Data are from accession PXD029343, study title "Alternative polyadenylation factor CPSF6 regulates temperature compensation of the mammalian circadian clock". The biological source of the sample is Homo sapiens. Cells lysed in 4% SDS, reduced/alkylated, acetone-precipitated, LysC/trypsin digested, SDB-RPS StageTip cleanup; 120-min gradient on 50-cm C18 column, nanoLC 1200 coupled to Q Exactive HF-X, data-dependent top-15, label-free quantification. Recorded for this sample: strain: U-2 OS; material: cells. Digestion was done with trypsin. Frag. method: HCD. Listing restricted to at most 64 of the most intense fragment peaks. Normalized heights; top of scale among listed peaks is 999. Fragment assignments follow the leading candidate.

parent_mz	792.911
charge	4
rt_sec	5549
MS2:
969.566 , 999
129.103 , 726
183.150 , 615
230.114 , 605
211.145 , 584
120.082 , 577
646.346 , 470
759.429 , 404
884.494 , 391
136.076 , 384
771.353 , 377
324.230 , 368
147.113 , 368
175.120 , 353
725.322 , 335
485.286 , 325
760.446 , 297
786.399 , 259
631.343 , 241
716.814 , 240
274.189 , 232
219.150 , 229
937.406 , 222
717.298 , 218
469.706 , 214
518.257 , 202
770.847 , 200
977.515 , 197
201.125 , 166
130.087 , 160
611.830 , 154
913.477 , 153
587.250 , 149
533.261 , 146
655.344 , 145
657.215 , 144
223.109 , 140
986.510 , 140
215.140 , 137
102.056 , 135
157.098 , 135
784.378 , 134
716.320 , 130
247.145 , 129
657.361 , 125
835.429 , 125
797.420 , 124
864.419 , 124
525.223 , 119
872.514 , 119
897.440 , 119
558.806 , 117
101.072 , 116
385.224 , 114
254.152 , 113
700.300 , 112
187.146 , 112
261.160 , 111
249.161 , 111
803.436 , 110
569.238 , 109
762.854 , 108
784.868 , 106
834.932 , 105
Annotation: 101.072 is Q immonium; 102.056 is E immonium; 120.082 is F immonium; 129.103 is a2; 130.087 is y1-NH3; 147.113 is y1; 157.098 is b2; 254.152 is b3; 324.230 is int. PII; 485.286 is y8++; 533.261 is y4; 558.806 is y9++; 646.346 is y5; 657.361 is int. PIIFAD; 759.429 is y6; 786.399 is y14++; 834.932 is y15++; 835.429 is y15++ M+1; 872.514 is y7; 969.566 is y8
Hits:
1) GVPIIFADELDDSKPPPSSSM(ox)PLILQEEK (fairly confident)
PTMs: oxidation on M21
Elemental formula: C141H226N32O48S
Explained intensity: 39%
Species: Homo sapiens
Stretches of unproven order: G1-V2, I4-K14, P16-S20, Q26-E28